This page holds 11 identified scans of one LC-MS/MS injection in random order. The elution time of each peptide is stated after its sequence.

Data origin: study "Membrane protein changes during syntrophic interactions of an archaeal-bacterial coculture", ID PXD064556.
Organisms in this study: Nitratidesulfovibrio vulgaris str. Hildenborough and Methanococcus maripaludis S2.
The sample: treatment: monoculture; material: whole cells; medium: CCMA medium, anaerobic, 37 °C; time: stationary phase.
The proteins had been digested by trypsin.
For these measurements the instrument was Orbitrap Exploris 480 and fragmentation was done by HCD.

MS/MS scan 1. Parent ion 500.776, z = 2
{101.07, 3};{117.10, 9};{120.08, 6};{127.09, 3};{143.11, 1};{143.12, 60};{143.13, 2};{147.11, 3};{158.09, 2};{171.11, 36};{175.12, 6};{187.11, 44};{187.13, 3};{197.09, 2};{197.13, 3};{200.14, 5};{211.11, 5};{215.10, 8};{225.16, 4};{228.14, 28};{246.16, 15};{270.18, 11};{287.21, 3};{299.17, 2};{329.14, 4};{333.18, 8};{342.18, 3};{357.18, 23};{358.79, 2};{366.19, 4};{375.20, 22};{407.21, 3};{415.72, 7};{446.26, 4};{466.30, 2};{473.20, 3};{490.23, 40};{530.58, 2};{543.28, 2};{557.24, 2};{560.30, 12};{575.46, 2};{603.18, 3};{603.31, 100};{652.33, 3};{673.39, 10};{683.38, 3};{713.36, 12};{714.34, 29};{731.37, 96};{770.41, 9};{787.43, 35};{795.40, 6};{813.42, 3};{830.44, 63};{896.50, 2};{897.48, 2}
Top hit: GIVQLDEAR
Estimated probability: 99%
Identified fragments:
m/z 175.12: y1
m/z 246.16: y2
m/z 375.20: y3
m/z 490.23: y4
m/z 603.31: y5
m/z 731.37: y6
m/z 366.19: y6^2
m/z 830.44: y7
m/z 415.72: y7^2
m/z 171.11: b2
m/z 270.18: b3
m/z 158.09: y1-NH3
m/z 473.20: y4-NH3
m/z 713.36: y6-H2O
m/z 714.34: y6-NH3
m/z 813.42: y7-NH3
m/z 407.21: y7-NH3^2
m/z 143.12: a2
m/z 200.14: int VQ-CO
m/z 228.14: int VQ
m/z 101.07: Q immonium
Further peaks fit a co-eluting peptide: DVNINIGEK (2+, m/z 501.27): y1 147.11, b2 215.10, b3 329.14, y3 333.18, y4 446.26, y5 560.30, y6 673.39, y7 787.43
Retention time: 20.1 min

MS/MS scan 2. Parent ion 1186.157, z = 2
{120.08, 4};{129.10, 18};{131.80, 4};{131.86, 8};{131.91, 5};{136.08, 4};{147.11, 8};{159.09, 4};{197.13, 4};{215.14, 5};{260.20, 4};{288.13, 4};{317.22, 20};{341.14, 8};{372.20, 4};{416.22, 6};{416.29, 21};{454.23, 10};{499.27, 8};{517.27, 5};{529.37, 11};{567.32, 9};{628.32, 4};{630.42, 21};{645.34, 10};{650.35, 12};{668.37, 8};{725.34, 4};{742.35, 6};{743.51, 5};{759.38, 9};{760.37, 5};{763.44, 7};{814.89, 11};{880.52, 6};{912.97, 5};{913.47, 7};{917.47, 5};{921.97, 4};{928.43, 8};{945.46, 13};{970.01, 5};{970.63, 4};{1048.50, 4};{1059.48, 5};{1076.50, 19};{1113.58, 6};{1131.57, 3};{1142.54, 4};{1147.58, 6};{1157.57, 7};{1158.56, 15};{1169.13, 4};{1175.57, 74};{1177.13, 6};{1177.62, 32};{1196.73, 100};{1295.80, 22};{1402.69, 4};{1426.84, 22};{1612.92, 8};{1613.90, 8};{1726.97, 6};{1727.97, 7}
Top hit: KTWTQNWMVPENLITIVGLK
Estimated probability: 99%
Identified fragments:
m/z 147.11: y1
m/z 260.20: y2
m/z 317.22: y3
m/z 416.29: y4
m/z 529.37: y5
m/z 630.42: y6
m/z 743.51: y7
m/z 970.63: y9
m/z 1196.73: y11
m/z 1295.80: y12
m/z 1426.84: y13
m/z 1612.92: y14
m/z 1726.97: y15
m/z 517.27: b4
m/z 645.34: b5
m/z 759.38: b6
m/z 945.46: b7
m/z 1076.50: b8
m/z 1175.57: b9
m/z 814.89: b13^2
m/z 921.97: b15^2
m/z 129.10: y1-H2O
m/z 1113.58: y19-NH3^2
m/z 499.27: b4-H2O
m/z 628.32: b5-NH3
m/z 742.35: b6-NH3
m/z 928.43: b7-NH3
m/z 1059.48: b8-NH3
m/z 1157.57: b9-H2O
m/z 1158.56: b9-NH3
m/z 912.97: b15-H2O^2
m/z 917.47: a7
m/z 1048.50: a8
m/z 1147.58: a9
m/z 1177.13: parent-H2O^2
m/z 1177.62: parent-NH3^2
m/z 197.13: int VP
m/z 215.14: int IT
m/z 288.13: int TW
m/z 341.14: int PEN
m/z 454.23: int PENL
m/z 567.32: int PENLI
m/z 668.37: int PENLIT
m/z 159.09: W immonium
m/z 913.47: b15-H2O^2 isotope
m/z 1727.97: y15 isotope
Retention time: 47.9 min

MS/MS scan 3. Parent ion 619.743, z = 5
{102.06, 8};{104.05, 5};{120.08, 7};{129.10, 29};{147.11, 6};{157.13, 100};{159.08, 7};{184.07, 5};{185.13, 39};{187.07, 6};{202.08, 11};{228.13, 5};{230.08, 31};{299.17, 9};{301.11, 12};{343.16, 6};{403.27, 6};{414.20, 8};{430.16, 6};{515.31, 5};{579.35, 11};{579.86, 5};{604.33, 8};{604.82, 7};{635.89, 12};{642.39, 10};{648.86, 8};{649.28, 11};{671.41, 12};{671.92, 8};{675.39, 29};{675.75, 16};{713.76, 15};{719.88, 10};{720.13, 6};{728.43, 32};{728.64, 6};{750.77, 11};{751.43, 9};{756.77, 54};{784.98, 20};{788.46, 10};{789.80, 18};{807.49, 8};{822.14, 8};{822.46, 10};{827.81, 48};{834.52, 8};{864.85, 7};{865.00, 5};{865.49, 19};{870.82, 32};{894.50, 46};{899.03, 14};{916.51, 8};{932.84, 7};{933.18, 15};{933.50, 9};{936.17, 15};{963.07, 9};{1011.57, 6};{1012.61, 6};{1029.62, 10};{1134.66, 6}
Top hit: ALNDAENVEDVKEVLNAIKLQIGSQGAKK
Estimated probability: 99%
Identified fragments:
m/z 147.11: y1
m/z 403.27: y4
m/z 788.46: y8
m/z 916.51: y9
m/z 1029.62: y10
m/z 515.31: y10^2
m/z 579.35: y11^2
m/z 635.89: y12^2
m/z 671.41: y13^2
m/z 728.43: y14^2
m/z 784.98: y15^2
m/z 834.52: y16^2
m/z 899.03: y17^2
m/z 963.07: y18^2
m/z 642.39: y18^3
m/z 1012.61: y19^2
m/z 713.76: y20^3
m/z 1134.66: y21^2
m/z 756.77: y21^3
m/z 789.80: y22^3
m/z 827.81: y23^3
m/z 870.82: y24^3
m/z 894.50: y25^3
m/z 932.84: y26^3
m/z 185.13: b2
m/z 299.17: b3
m/z 414.20: b4
m/z 129.10: y1-H2O
m/z 157.13: a2
m/z 159.08: int DA-CO
m/z 187.07: int DA
m/z 202.08: int ND-CO
m/z 228.13: int LN
m/z 230.08: int ND
m/z 301.11: int NDA
m/z 343.16: int LND
m/z 430.16: int NDAE
m/z 102.06: E immonium
m/z 933.18: y26^3 isotope
Retention time: 41.5 min

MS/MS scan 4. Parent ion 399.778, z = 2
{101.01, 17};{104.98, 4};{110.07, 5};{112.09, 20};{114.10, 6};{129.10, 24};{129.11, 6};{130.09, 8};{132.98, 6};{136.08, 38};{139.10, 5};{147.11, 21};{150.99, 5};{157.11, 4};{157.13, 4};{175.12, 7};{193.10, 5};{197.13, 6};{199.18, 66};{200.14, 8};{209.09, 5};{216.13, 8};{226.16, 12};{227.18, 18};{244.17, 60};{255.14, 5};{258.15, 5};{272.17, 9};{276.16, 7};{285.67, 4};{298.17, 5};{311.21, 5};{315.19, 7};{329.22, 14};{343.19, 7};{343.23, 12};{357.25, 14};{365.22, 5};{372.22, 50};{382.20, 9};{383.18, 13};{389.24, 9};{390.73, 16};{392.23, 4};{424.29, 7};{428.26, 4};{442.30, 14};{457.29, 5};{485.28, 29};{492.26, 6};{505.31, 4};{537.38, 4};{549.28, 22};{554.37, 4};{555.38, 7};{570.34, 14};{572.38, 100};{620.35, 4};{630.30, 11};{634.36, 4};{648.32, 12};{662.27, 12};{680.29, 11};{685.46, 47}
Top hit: LLSKLPK
Estimated probability: 95%
Identified fragments:
m/z 147.11: y1
m/z 244.17: y2
m/z 357.25: y3
m/z 572.38: y5
m/z 685.46: y6
m/z 343.23: y6^2
m/z 227.18: b2
m/z 442.30: b4
m/z 555.38: b5
m/z 129.10: y1-H2O
m/z 130.09: y1-NH3
m/z 226.16: y2-H2O
m/z 554.37: y5-H2O
m/z 424.29: b4-H2O
m/z 537.38: b5-H2O
m/z 199.18: a2
m/z 216.13: int SK
m/z 311.21: int LSK-H2O
m/z 329.22: int LSK
Retention time: 12.2 min

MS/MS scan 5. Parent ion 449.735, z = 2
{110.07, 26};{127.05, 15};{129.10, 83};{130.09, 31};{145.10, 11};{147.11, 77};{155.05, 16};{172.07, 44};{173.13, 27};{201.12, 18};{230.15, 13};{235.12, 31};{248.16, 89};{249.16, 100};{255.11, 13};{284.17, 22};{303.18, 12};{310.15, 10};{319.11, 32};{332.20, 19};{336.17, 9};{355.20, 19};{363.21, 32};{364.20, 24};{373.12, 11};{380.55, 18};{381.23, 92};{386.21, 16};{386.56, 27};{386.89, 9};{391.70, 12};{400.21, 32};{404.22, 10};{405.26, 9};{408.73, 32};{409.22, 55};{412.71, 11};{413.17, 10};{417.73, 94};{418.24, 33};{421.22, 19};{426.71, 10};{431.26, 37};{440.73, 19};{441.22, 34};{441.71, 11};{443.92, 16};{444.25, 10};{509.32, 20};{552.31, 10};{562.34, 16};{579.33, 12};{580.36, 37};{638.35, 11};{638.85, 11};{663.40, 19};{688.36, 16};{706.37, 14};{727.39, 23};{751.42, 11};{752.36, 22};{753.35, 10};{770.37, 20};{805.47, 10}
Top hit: GNM[+15.9949]AKPHK
Estimated probability: 99%
Identified fragments:
m/z 147.11: y1
m/z 284.17: y2
m/z 381.23: y3
m/z 509.32: y4
m/z 580.36: y5
m/z 727.39: y6
m/z 364.20: y6^2
m/z 421.22: y7^2
m/z 172.07: b2
m/z 319.11: b3
m/z 752.36: b7
m/z 129.10: y1-H2O
m/z 130.09: y1-NH3
m/z 363.21: y3-H2O
m/z 663.40: y6-CH4SO
m/z 332.20: y6-CH4SO^2
m/z 412.71: y7-NH3^2
m/z 155.05: b2-NH3
m/z 255.11: b3-CH4SO
m/z 373.12: b4-NH3
m/z 688.36: b7-CH4SO
m/z 417.73: parent-CH4SO^2
m/z 440.73: parent-H2O^2
m/z 441.22: parent-NH3^2
m/z 110.07: H immonium
Retention time: 6.9 min

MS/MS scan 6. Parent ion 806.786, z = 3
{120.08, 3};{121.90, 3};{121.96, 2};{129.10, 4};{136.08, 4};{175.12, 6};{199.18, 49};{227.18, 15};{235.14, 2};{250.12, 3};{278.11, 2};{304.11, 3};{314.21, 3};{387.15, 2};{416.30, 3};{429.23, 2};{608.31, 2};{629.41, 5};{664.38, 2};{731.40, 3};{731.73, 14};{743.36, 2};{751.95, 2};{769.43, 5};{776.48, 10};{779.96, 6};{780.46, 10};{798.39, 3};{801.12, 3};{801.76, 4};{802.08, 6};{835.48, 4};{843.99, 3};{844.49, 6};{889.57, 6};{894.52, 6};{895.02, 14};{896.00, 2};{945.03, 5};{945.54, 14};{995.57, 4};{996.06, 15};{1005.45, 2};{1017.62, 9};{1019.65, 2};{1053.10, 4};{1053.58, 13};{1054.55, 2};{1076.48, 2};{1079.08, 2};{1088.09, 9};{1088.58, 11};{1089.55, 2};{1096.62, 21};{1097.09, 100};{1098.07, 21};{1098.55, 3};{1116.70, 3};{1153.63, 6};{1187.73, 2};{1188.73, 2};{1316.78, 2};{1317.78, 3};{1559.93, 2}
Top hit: LISDTTTQGGKEAVQLFNVLKR
Estimated probability: 99%
Identified fragments:
m/z 175.12: y1
m/z 416.30: y3
m/z 629.41: y5
m/z 776.48: y6
m/z 889.57: y7
m/z 1017.62: y8
m/z 1116.70: y9
m/z 1187.73: y10
m/z 1316.78: y11
m/z 779.96: y14^2
m/z 843.99: y15^2
m/z 894.52: y16^2
m/z 945.03: y17^2
m/z 995.57: y18^2
m/z 731.40: y20^3
m/z 227.18: b2
m/z 314.21: b3
m/z 429.23: b4
m/z 835.48: y15-NH3^2
m/z 1088.09: y20-NH3^2
m/z 199.18: a2
m/z 801.12: parent-NH3^3
m/z 304.11: int SDT
m/z 120.08: F immonium
m/z 780.46: y14^2 isotope
m/z 1317.78: y11 isotope
Retention time: 32.7 min

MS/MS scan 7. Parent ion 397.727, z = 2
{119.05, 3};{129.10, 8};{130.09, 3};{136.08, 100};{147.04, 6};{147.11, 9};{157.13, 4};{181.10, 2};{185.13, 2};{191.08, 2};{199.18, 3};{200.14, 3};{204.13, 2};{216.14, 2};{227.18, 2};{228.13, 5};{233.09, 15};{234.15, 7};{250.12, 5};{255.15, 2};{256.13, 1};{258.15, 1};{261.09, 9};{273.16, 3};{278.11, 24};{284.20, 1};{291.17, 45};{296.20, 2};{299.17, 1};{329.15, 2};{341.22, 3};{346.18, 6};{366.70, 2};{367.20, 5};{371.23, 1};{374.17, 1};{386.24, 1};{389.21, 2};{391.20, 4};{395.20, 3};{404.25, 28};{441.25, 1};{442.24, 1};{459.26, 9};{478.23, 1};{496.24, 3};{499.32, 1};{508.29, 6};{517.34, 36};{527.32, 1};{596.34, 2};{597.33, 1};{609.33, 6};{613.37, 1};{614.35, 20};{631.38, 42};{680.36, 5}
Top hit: YNLIGSK
Estimated probability: 99%
Identified fragments:
m/z 147.11: y1
m/z 234.15: y2
m/z 291.17: y3
m/z 404.25: y4
m/z 517.34: y5
m/z 631.38: y6
m/z 278.11: b2
m/z 391.20: b3
m/z 129.10: y1-H2O
m/z 130.09: y1-NH3
m/z 216.14: y2-H2O
m/z 273.16: y3-H2O
m/z 386.24: y4-H2O
m/z 499.32: y5-H2O
m/z 613.37: y6-H2O
m/z 614.35: y6-NH3
m/z 261.09: b2-NH3
m/z 374.17: b3-NH3
m/z 250.12: a2
m/z 389.21: parent-NH3^2
m/z 199.18: int LI-CO
m/z 200.14: int NL-CO
m/z 227.18: int LI
m/z 228.13: int NL
m/z 258.15: int IGS
m/z 284.20: int LIG
m/z 341.22: int NLI
m/z 371.23: int LIGS
m/z 136.08: Y immonium
Retention time: 17.6 min

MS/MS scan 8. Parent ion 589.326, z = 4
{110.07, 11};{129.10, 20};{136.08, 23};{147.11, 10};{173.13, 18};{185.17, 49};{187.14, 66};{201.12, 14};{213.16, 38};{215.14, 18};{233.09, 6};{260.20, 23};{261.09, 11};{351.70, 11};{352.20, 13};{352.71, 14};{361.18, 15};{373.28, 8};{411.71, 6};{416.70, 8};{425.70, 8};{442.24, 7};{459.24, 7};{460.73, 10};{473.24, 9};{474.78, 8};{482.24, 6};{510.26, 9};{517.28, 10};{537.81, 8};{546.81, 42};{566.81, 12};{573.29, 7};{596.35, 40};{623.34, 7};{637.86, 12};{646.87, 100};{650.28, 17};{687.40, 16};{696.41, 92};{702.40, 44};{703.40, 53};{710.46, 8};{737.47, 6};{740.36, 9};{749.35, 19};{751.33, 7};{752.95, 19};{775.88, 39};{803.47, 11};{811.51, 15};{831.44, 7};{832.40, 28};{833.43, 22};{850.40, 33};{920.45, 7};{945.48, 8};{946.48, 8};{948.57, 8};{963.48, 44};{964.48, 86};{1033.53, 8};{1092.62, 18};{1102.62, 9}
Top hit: YNKDEVTIVTVGSHTSLHILK
Estimated probability: 99%
Identified fragments:
m/z 147.11: y1
m/z 260.20: y2
m/z 373.28: y3
m/z 187.14: y3^2
m/z 811.51: y7
m/z 948.57: y8
m/z 474.78: y8^2
m/z 1092.62: y10
m/z 546.81: y10^2
m/z 596.35: y11^2
m/z 646.87: y12^2
m/z 696.41: y13^2
m/z 752.95: y14^2
m/z 803.47: y15^2
m/z 650.28: b5
m/z 749.35: b6
m/z 850.40: b7
m/z 425.70: b7^2
m/z 963.48: b8
m/z 129.10: y1-H2O
m/z 537.81: y10-H2O^2
m/z 637.86: y12-H2O^2
m/z 687.40: y13-H2O^2
m/z 261.09: b2-NH3
m/z 416.70: b7-H2O^2
m/z 945.48: b8-H2O
m/z 473.24: b8-H2O^2
m/z 173.13: int VT-CO
m/z 185.17: int IV-CO
m/z 201.12: int VT
m/z 213.16: int IV
m/z 215.14: int TI
m/z 110.07: H immonium
m/z 136.08: Y immonium
m/z 946.48: b8-H2O isotope
Retention time: 26.2 min

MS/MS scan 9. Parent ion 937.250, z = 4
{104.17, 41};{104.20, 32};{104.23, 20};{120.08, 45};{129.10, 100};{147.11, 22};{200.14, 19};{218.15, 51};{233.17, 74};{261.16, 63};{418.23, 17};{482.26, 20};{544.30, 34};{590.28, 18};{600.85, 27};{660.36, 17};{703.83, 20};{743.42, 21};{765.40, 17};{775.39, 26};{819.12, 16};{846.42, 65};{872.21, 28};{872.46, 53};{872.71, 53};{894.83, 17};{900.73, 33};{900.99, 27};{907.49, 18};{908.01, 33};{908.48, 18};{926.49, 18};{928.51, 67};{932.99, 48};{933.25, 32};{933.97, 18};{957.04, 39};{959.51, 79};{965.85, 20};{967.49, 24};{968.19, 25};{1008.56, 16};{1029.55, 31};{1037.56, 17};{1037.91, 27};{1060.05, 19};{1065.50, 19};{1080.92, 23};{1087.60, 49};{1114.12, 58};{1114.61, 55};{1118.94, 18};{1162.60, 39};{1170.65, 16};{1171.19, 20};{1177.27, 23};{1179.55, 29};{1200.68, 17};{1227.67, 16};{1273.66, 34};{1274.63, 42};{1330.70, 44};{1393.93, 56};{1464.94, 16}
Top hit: FLMDESKDVNINIGEKVSVLNAEIKLADIEAEAK
Estimated probability: 99%
Identified fragments:
m/z 147.11: y1
m/z 218.15: y2
m/z 418.23: y4
m/z 660.36: y6
m/z 775.39: y7
m/z 846.42: y8
m/z 959.51: y9
m/z 1087.60: y10
m/z 544.30: y10^2
m/z 1200.68: y11
m/z 600.85: y11^2
m/z 907.49: y17^2
m/z 957.04: y18^2
m/z 1114.12: y21^2
m/z 1170.65: y22^2
m/z 1227.67: y23^2
m/z 965.85: y27^3
m/z 1008.56: y28^3
m/z 1037.56: y29^3
m/z 1118.94: y31^3
m/z 1162.60: y32^3
m/z 872.21: y32^4
m/z 261.16: b2
m/z 1065.50: b9
m/z 1179.55: b10
m/z 590.28: b10^2
m/z 703.83: b12^2
m/z 1060.05: b19^2
m/z 1273.66: b23^2
m/z 1029.55: b28^3
m/z 129.10: y1-H2O
m/z 200.14: y2-H2O
m/z 1274.63: b11-H2O
m/z 233.17: a2
m/z 932.99: parent-NH3^4
m/z 120.08: F immonium
m/z 872.46: y32^4 isotope
m/z 872.71: y32^4 2nd isotope
m/z 933.25: parent-NH3^4 isotope
Retention time: 56.9 min

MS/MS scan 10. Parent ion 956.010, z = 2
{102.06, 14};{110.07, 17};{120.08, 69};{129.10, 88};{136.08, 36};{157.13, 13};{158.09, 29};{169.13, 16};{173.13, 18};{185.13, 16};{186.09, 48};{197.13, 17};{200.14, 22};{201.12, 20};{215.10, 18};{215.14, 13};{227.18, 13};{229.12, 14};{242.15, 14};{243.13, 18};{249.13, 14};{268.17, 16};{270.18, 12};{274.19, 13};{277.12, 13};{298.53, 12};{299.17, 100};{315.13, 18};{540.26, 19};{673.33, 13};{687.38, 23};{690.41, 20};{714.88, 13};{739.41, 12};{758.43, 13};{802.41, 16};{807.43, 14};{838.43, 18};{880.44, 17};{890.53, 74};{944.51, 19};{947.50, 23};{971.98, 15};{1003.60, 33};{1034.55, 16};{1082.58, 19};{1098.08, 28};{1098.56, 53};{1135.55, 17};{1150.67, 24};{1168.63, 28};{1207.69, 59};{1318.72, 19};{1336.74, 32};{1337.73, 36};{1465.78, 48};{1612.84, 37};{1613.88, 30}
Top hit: NALFEEGFISLTLTEVK
Estimated probability: 99%
Identified fragments:
m/z 690.41: y6
m/z 890.53: y8
m/z 1003.60: y9
m/z 1150.67: y10
m/z 1207.69: y11
m/z 1336.74: y12
m/z 1465.78: y13
m/z 1612.84: y14
m/z 186.09: b2
m/z 299.17: b3
m/z 129.10: y1-H2O
m/z 1318.72: y12-H2O
m/z 158.09: a2
m/z 947.50: parent-NH3^2
m/z 157.13: int AL-CO
m/z 173.13: int IS-CO
m/z 185.13: int AL
m/z 197.13: int LT-H2O
m/z 201.12: int IS
m/z 215.14: int LT
m/z 229.12: int EV
m/z 249.13: int FE-CO
m/z 277.12: int FE
m/z 102.06: E immonium
m/z 120.08: F immonium
Retention time: 50.5 min

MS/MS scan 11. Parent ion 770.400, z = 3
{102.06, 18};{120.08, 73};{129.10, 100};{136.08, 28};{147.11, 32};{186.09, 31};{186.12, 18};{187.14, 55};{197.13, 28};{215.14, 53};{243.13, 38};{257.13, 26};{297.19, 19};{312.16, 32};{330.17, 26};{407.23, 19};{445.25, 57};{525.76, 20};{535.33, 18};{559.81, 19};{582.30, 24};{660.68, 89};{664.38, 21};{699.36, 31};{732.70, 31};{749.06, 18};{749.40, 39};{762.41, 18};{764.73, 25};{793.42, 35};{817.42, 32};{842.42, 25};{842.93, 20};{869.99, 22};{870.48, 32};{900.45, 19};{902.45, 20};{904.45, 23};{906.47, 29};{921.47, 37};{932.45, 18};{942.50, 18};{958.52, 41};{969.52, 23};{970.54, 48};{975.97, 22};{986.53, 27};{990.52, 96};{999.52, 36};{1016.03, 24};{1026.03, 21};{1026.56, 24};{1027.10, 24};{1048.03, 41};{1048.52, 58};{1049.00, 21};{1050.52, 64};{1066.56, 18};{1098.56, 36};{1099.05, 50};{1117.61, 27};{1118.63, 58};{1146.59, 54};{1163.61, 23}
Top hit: ITDPAKLMEFIEQEEKM[+15.9949]LK
Estimated probability: 99%
Identified fragments:
m/z 147.11: y1
m/z 407.23: y3
m/z 535.33: y4
m/z 664.38: y5
m/z 793.42: y6
m/z 921.47: y7
m/z 1050.52: y8
m/z 525.76: y8^2
m/z 1163.61: y9
m/z 582.30: y9^2
m/z 842.42: y13^2
m/z 906.47: y14^2
m/z 990.52: y16^2
m/z 660.68: y16^3
m/z 1048.03: y17^2
m/z 1098.56: y18^2
m/z 732.70: y18^3
m/z 215.14: b2
m/z 330.17: b3
m/z 870.48: b8
m/z 999.52: b9
m/z 1146.59: b10
m/z 129.10: y1-H2O
m/z 904.45: y7-NH3
m/z 986.53: y8-CH4SO
m/z 958.52: y16-CH4SO^2
m/z 1016.03: y17-CH4SO^2
m/z 1066.56: y18-CH4SO^2
m/z 197.13: b2-H2O
m/z 312.16: b3-H2O
m/z 187.14: a2
m/z 749.06: parent-CH4SO^3
m/z 764.73: parent-NH3^3
m/z 243.13: int IE
m/z 297.19: int PAK
m/z 102.06: E immonium
m/z 120.08: F immonium
m/z 749.40: parent-CH4SO^3 isotope
Retention time: 43.9 min